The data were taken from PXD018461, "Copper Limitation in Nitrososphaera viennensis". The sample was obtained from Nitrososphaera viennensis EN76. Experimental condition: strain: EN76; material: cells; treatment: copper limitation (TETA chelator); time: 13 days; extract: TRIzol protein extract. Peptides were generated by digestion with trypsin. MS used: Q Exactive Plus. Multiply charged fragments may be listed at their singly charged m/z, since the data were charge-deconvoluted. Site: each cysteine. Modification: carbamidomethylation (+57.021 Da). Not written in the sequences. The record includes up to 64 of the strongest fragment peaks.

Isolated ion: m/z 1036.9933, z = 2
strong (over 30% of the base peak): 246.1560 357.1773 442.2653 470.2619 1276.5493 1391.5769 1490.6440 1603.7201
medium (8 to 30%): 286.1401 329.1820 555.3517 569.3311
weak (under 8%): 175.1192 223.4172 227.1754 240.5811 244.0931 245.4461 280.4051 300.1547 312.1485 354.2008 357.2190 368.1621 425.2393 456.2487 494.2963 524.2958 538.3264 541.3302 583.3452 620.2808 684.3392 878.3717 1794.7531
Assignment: IGDAILVDPTAEEEGAMDAR
P(correct): 99%
Formula: C86H141N23O34S | Error: -0.6 ppm | Intensity explained: 90% | Cleavages seen: 10 of 19 | Protein: Exosome complex component Rrp42 (ecx2, A0A060HBQ2) | Location: 203-222 | Organism: Nitrososphaera viennensis
Ions assigned: 175.1192: y1; 227.1754: internal IL; 244.0931: internal GDA; 246.1560: y2; 286.1401: b3; 300.1547: internal DAI; 329.1820: a4; 357.1773: b4; 425.2393: internal LVDP; 442.2653: a5; 470.2619: b5; 555.3517: a6; 583.3452: b6; 620.2808: y6; 878.3717: y8; 1276.5493: y12; 1391.5769: y13; 1490.6440: y14; 1603.7201: y15